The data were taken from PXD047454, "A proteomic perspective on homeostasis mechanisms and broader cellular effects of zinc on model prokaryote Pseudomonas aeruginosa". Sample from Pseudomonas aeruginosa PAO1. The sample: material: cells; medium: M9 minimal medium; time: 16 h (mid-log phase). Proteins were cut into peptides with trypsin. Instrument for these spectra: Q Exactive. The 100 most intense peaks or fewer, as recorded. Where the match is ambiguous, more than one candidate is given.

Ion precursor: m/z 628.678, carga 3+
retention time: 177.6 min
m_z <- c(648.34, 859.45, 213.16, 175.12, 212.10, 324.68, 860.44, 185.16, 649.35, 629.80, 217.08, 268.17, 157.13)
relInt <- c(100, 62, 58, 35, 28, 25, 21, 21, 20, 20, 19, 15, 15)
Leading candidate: VLVSELIGVDPNPFTQR
Est. probability: 90%
Also possible: none in contention
Mods: none
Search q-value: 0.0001
Source protein: Cell shape-determining protein MreC (mreC, Q9HVU1)
Stretches of unproven order: V1-L2, V3-D10, P11-N12, P13-Q16
Explained peaks: 175.12 (y1+) | 185.16 (a2+) | 212.10 (int. PN) | 213.16 (b2+) | 217.08 (int. SE) | 324.68 (y5++) | 648.34 (y5+) | 649.35 (y5+ 13C) | 859.45 (y7+)